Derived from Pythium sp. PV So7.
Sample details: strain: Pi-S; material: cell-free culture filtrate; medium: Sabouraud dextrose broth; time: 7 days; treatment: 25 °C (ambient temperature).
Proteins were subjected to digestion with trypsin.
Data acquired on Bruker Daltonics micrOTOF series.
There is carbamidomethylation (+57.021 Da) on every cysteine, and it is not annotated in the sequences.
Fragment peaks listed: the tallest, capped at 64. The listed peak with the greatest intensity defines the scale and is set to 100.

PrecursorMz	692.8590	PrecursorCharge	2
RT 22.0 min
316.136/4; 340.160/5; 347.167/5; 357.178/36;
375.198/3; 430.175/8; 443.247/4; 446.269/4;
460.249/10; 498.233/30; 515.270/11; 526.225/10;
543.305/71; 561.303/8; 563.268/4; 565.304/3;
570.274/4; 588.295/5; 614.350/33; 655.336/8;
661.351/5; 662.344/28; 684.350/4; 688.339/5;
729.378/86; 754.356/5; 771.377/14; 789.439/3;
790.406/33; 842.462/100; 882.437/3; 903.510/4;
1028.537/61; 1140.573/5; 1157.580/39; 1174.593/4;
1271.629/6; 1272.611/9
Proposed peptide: INEWLDAPGIEK
How sure: 0.99
Modified residues: none
Elemental formula: C63H97N15O20
Monoisotopic mass: 1383.7034 Da
Mass error: +0.0 ppm
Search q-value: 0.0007
Protein: glucan endo-1,3-beta-D-glucosidase (P43SY_009662, A0AAD5LAH7)
Protein positions: 158-169
Measured neutral mass: 1383.703 Da
Peak identities:
316.136/4 <none>; 340.160/5 <none>; 347.167/5 <none>; 357.178/36 <b3+>;
375.198/3 <none>; 430.175/8 <NEW internal>; 443.247/4 <none>; 446.269/4 <y4+>;
460.249/10 <none>; 498.233/30 <none>; 515.270/11 <none>; 526.225/10 <b4-NH3+>;
543.305/71 <y5+>; 561.303/8 <none>; 563.268/4 <none>; 565.304/3 <none>;
570.274/4 <none>; 588.295/5 <none>; 614.350/33 <y6+>; 655.336/8 <none>;
661.351/5 <none>; 662.344/28 <none>; 684.350/4 <prec-NH3++>; 688.339/5 <none>;
729.378/86 <y7+>; 754.356/5 <none>; 771.377/14 <b6+>; 789.439/3 <none>;
790.406/33 <none>; 842.462/100 <y8+>; 882.437/3 <none>; 903.510/4 <none>;
1028.537/61 <y9+>; 1140.573/5 <y10-NH3+>; 1157.580/39 <y10+>; 1174.593/4 <none>;
1271.629/6 <y11+>; 1272.611/9 <none>